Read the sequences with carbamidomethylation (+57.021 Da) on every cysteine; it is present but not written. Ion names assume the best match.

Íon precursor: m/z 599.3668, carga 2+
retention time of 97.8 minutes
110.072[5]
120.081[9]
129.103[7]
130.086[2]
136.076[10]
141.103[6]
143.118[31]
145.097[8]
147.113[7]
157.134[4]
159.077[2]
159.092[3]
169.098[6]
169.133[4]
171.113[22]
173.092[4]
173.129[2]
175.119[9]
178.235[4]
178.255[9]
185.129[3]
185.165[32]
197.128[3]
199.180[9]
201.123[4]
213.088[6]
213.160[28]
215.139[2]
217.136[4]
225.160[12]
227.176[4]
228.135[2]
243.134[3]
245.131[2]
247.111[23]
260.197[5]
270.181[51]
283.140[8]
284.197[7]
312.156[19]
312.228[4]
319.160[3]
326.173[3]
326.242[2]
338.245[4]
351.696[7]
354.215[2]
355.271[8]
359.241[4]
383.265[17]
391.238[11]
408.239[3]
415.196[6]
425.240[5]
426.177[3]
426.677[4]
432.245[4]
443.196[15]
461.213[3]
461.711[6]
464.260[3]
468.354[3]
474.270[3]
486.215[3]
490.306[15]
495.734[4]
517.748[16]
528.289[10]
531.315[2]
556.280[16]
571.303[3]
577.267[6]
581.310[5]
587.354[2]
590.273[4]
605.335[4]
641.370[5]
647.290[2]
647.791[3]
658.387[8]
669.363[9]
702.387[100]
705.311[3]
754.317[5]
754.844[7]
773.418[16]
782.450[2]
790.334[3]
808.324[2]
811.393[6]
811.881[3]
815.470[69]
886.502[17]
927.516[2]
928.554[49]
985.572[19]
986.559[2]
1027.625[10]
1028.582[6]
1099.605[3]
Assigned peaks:
- 147.113: y1 +K
- 260.197: y2 +L
- 391.238: y3 +M
- 490.306: y4 +V
- 605.335: y5 +D
- 702.387: y6 +P
- 351.696: y6++
- 815.470: y7 +L
- 408.239: y7++
- 928.554: y8 +I
- 1027.625: y9 +V
- 171.113: b2 +GL
- 270.181: b3 +V
- 383.265: b4 +I
- 129.103: y1-H2O
- 130.086: y1-NH3
- 143.118: a2
- 355.271: a4
- 185.165: internal-LV-CO
- 199.180: internal-IL-CO
- 213.088: internal-PD
- 213.160: internal-LV
- 217.136: internal-ML-CO
- 227.176: internal-IL
- 245.131: internal-ML
- 312.156: internal-PDV
- 326.173: internal-LPD
- 326.242: internal-LVI
- 425.240: internal-LPDV
- 443.196: internal-PDVM
- 556.280: internal-PDVML
Putative peptide: GLVILPDVMLK
Conf.: firm
Mods: none
Theoretical neutral mass: 1196.7203 Da
Intensity explained: 60%
Bond coverage: 9 of 10
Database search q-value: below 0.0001
Residues whose order the peaks leave open: G1-L2

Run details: organism=Moorella thermoacetica ATCC 39073. Experimental condition: strain: ATCC 39073. The proteins were cleaved with trypsin. For these measurements the instrument was Orbitrap Fusion Lumos and fragmentation was done by HCD.